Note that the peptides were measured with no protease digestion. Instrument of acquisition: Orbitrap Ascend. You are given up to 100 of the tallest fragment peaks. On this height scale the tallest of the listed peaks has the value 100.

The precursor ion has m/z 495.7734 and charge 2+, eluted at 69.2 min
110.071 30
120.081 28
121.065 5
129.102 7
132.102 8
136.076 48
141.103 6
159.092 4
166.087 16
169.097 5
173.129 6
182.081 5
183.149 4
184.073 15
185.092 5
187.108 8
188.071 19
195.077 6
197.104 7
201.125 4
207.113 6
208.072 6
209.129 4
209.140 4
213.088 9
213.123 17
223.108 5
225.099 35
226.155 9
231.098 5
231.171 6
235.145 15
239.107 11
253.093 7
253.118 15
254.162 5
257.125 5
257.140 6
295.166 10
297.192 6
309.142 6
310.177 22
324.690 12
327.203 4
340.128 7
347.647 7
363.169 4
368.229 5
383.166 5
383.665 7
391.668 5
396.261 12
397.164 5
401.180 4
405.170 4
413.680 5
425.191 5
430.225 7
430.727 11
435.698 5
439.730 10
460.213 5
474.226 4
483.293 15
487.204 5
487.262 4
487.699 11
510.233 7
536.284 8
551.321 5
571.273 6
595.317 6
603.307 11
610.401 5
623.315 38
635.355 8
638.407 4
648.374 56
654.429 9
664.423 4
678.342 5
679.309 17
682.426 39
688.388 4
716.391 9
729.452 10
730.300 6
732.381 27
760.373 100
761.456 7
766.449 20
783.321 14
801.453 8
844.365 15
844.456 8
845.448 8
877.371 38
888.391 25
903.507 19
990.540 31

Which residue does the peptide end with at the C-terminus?
L/I = leucine or isoleucine.

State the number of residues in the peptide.
9 amino acid residues.

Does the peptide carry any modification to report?
None to report.

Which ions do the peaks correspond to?
y1 at 132.102 | y2 at 231.171 | y3 at 368.229 | y7 at 766.449 | y8 at 903.507 | b2 at 225.099 | b3 at 340.128 | b5 at 510.233 | b6 at 623.315 | b7 at 760.373 | b8²⁺ at 430.225 | a2 at 197.104 | a6 at 595.317 | a7 at 732.381 | parent-NH3²⁺ at 487.262 | parent at 990.540 | H immonium at 110.071

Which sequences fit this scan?
SHDLGLHVL
Match confidence: very high, 99%

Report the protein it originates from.
Pappalysin-1 (PAPPA, Q13219), residues 1129 to 1137.